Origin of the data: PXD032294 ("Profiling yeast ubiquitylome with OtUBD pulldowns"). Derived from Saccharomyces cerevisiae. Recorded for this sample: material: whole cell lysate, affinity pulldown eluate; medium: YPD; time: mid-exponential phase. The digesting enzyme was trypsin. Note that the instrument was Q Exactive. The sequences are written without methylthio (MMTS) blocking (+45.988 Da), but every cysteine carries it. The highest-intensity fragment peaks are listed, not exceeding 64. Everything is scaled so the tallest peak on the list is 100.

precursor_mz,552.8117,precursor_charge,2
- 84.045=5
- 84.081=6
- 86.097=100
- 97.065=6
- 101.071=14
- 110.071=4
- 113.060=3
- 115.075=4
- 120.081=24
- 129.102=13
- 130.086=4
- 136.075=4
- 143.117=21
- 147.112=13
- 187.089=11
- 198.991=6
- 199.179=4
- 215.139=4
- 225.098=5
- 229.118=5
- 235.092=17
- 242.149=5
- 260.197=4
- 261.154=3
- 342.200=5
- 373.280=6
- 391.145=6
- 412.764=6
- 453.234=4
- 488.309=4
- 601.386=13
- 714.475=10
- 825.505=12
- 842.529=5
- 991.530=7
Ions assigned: y_1 +K = 147.112, y_2 +L = 260.197, y_3 +I = 373.280, y_4 +D = 488.309, y_5 +L = 601.386, y_6 +L = 714.475, y_7 +Q = 842.529, y_8 +C = 991.530, b_3 +LCQ = 391.145, y_1-H2O = 129.102, y_1-NH3 = 130.086, y_7-NH3 = 825.505, y_7-H2O^2 = 412.764, a_2 = 235.092, int LD = 229.118, int QL = 242.149, int LLD = 342.200, imm. Q-NH3 = 84.045, imm. K-NH3 = 84.081, imm. L/I = 86.097, imm. Q = 101.071
Peptide call: LCQLLDILK
Estimated probability: 0.99
PTMs: only the fixed ones
Formula: C49H89N11O13S2
Monoisotopic mass: 1103.6083 Da
Precursor mass error: +0.5 ppm
Explained intensity: 71%
Bond coverage: 8 of 8
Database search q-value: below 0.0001
Stretches of unproven order: none